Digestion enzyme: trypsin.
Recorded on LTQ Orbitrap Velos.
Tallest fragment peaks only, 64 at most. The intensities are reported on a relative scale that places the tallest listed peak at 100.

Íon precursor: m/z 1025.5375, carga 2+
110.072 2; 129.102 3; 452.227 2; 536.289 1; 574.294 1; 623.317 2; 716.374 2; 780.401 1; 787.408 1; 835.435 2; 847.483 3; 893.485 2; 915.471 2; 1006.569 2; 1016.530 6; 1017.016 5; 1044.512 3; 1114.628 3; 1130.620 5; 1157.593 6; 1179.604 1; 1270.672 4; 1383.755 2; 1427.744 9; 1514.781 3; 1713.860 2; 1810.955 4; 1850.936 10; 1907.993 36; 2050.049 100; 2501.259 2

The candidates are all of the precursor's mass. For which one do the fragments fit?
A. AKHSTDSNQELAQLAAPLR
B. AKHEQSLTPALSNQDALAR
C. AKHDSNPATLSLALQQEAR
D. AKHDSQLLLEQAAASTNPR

D. Matched b and y ions by option: 2 for A, 3 for B, 3 for C and 14 for D.

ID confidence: almost certain, 99%
Fragment ions: 574.294 y5 | 716.374 y7 | 787.408 y8 | 915.471 y9 | 1044.512 y10 | 1157.593 y11 | 1270.672 y12 | 1383.755 y13 | 1713.860 y16 | 1850.936 y17 | 452.227 b4 | 780.401 b7 | 893.485 b8 | 1006.569 b9 | 1016.530 parent-18^2+ | 1017.016 parent-17^2+ | 110.072 immonium H